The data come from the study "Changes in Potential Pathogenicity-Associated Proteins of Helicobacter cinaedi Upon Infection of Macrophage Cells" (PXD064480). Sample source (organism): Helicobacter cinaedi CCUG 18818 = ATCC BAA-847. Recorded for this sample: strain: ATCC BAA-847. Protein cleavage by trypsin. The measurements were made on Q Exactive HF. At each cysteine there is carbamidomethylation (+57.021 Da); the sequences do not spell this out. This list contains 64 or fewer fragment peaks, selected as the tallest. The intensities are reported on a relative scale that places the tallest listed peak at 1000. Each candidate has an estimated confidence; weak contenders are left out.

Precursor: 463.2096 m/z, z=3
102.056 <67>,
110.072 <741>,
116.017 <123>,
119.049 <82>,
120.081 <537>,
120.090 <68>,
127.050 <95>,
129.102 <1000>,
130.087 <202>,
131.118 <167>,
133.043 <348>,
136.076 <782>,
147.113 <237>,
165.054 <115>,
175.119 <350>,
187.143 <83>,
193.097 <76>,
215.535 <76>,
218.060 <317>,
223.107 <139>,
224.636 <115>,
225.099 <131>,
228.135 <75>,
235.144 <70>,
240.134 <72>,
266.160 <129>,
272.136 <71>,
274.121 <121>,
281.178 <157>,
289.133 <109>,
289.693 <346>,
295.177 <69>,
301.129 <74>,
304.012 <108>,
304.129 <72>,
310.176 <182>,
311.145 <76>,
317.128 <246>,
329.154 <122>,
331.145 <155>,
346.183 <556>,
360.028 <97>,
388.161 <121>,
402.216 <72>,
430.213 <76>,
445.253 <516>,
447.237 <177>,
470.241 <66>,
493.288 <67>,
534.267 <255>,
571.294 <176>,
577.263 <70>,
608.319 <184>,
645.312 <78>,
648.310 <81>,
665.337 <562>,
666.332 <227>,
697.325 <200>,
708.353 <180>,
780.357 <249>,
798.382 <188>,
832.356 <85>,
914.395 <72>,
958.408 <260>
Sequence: ICGVCTYSHYK [0.99]
Modifications: only the fixed ones
Error: +0.7 ppm
Share of listed intensity explained: 44%
Cleavages seen: 9 of 10
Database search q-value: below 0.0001
From protein: Membrane-bound hydrogenase 1 large subunit (hyaB, A0AAI8QGT9)
Assignments: 147.113 is y1, 310.176 is y2, 447.237 is y3, 534.267 is y4, 697.325 is y5, 798.382 is y6, 958.408 is y7, 274.121 is b2, 331.145 is b3, 430.213 is b4, 129.102 is y1-H2O, 130.087 is y1-NH3, 780.357 is y6-H2O, 402.216 is a4, 317.128 is CGV internal, 388.161 is YSH internal, 110.072 is immonium H, 133.043 is immonium C(cam), 136.076 is immonium Y